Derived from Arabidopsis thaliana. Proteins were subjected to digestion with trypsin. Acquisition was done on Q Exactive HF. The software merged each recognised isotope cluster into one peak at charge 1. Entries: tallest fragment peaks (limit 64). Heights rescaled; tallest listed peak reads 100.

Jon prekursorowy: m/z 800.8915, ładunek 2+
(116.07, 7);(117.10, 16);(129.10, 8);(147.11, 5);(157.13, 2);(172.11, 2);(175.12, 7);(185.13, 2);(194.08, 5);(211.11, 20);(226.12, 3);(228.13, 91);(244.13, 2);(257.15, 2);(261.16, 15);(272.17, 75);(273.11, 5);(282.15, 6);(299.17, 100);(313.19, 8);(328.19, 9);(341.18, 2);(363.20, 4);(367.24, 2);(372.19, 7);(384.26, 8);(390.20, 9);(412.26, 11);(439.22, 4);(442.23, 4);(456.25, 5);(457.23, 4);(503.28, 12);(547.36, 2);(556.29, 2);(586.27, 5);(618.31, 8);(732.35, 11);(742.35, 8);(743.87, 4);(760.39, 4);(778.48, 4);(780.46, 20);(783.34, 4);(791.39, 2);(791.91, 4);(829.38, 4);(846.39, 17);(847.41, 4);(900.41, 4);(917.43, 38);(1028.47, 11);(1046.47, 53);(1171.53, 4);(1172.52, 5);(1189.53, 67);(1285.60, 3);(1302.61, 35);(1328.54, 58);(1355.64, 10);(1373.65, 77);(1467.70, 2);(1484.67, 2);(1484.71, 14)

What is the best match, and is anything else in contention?
VQALE[Methyl]EANNDLENK
Probability correct: 0.90
Competing matches: none

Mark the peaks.
129.10 → y1-18
147.11 → y1
157.13 → internal AL-28
185.13 → internal AL
211.11 → b2-17
228.13 → b2
244.13 → y2-17
257.15 → internal LE[Methyl]
261.16 → y2
273.11 → internal E[Methyl]E
282.15 → b3-17
299.17 → b3
313.19 → internal QAL
328.19 → internal ALE[Methyl]
372.19 → y3-18
384.26 → a4
390.20 → y3
412.26 → b4
503.28 → y4
586.27 → y10-18^2
618.31 → y5
732.35 → y6
742.35 → y13-18^2
846.39 → y7
900.41 → y8-17
917.43 → y8
1028.47 → y9-18
1046.47 → y9
1171.53 → y10-18
1189.53 → y10
1285.60 → y11-17
1302.61 → y11
1355.64 → y12-18
1373.65 → y12
1484.67 → y13-17

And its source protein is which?
Keratin, type I cytoskeletal 9 (KRT9, P35527, Homo sapiens), residues 171 to 184.

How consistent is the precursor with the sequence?
Theoretical m/z = 800.8943, thus error = -3.5 ppm.

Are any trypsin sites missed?
Missed cleavages: none.